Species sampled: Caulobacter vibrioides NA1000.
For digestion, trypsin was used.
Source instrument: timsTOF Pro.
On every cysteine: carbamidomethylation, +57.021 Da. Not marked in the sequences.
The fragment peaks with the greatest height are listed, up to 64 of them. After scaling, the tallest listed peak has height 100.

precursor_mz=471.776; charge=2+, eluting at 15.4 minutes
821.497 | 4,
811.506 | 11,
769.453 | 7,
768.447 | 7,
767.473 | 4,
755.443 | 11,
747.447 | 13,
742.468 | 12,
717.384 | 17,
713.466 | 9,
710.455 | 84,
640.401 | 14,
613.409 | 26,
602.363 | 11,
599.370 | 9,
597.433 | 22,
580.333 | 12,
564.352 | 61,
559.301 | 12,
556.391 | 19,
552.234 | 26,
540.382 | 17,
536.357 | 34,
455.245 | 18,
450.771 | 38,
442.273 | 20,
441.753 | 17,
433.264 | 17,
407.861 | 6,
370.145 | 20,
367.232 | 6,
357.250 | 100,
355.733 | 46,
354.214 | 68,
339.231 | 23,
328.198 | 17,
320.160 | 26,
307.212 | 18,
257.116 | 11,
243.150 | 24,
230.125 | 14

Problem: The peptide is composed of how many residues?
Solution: It contains 9 residues.

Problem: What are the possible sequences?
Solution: MTPGAKPLK (99%)

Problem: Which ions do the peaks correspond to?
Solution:
| m/z | ion |
|---|---|
| 354.214 | int(PGAK) |
| 355.733 | y7++ |
| 357.250 | y3 |
| 556.391 | y5 |
| 564.352 | int(PGAKPL) |
| 613.409 | y6 |
| 710.455 | y7 |
| 811.506 | y8 |

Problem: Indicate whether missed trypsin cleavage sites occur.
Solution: Missed cleavages: none.

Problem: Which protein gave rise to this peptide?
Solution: Transporter, drug/metabolite exporter family (CCNA_01649, A0A0H3C7X6), residues 181 to 189.

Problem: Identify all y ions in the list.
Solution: y3, y5, y6, y7 and y8.